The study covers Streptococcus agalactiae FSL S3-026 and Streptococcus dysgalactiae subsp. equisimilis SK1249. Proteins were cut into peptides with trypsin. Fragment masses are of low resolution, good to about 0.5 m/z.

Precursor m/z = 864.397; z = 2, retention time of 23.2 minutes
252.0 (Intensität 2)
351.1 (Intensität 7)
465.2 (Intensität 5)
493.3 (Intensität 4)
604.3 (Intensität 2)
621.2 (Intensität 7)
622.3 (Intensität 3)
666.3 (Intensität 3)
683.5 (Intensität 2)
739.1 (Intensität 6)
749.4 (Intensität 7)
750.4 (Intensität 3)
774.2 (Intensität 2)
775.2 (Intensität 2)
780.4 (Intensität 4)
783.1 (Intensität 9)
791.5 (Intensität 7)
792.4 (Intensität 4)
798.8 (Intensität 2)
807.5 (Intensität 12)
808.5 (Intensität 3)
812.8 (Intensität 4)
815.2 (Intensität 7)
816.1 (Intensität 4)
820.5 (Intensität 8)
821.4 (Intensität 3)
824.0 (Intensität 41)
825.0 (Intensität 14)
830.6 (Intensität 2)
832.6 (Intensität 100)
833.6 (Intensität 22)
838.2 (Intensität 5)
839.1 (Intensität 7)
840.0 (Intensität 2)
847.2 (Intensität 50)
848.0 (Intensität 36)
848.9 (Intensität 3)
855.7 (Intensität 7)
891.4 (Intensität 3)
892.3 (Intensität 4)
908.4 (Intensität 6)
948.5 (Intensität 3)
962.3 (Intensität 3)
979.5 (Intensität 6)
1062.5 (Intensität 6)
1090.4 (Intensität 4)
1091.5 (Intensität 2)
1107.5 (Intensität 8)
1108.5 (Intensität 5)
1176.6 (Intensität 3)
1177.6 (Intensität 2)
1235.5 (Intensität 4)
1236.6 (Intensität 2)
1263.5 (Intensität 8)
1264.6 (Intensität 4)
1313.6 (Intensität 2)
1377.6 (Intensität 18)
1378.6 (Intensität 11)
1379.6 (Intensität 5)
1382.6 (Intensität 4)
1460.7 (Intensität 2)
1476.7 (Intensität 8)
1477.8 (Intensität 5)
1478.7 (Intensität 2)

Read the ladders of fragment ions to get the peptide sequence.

Precursor m/z 864.397 at 2+ works out to 1726.779 Da neutral mass.

The y-ion series, read from the C-terminus, with a start of 19.018 (water plus a proton):
y? 493.3: +474.3 = an unresolved gap
y? 621.2: +127.9 = K/Q
y? 749.4: +128.2 = K/Q
y? 820.5: +71.1 = A
y? 948.5: +128.0 = K/Q
y? 1062.5: +114.0 = N
y? 1176.6: +114.1 = N
y? 1263.5: +86.9 = S
y? 1377.6: +114.1 = N
y? 1476.7: +99.1 = V
Delta (MH+ - last y): 251.1 = a gap consistent with H + N

The b-ion series, read from the N-terminus, with a start of 1.007 (one proton):
b2 252.0: +251.0 = a gap consistent with H + N
b3 351.1: +99.1 = V
b4 465.2: +114.1 = N
b6 666.3: +201.1 = a gap consistent with N + S
b7 780.4: +114.1 = N
b8 908.4: +128.0 = K/Q
b9 979.5: +71.1 = A
b10 1107.5: +128.0 = K/Q
b11 1235.5: +128.0 = K/Q
b12 1382.6: +147.1 = possibly F, or M(+15.99)
Last b ion to MH+ minus water: 327.2 = an unresolved gap

Combined: <gap 251.0>VNSNN(K/Q)A(K/Q)(K/Q)<gap 147.1><gap 327.2>. These steps give only the mass of each gap.

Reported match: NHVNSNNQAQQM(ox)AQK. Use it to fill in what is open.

251.0: NH, 251.102 by calculation
147.1: M(ox), 147.035 by calculation
327.2: AQK, 327.191 by calculation
Its calculated mass is 1726.781 Da, and the precursor gives 1726.779.

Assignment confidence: 0.99
Interpreted peaks: 493.3: y4; 621.2: y5; 749.4: y6; 820.5: y7; 948.5: y8; 1062.5: y9; 1176.6: y10; 1263.5: y11; 1377.6: y12; 1476.7: y13; 807.5: y14++; 252.0: b2; 351.1: b3; 465.2: b4; 666.3: b6; 780.4: b7; 908.4: b8; 979.5: b9; 1107.5: b10; 1235.5: b11; 1382.6: b12; 604.3: y5-NH3; 891.4: b8-NH3; 962.3: b9-NH3; 1090.4: b10-NH3; 622.3: y5 13C; 750.4: y6 13C; 821.4: y7 13C; 1091.5: b10-NH3 13C; 1108.5: b10 13C; 1177.6: y10 13C; 1236.6: b11 13C; 1264.6: y11 13C; 1378.6: y12 13C; 1477.8: y13 13C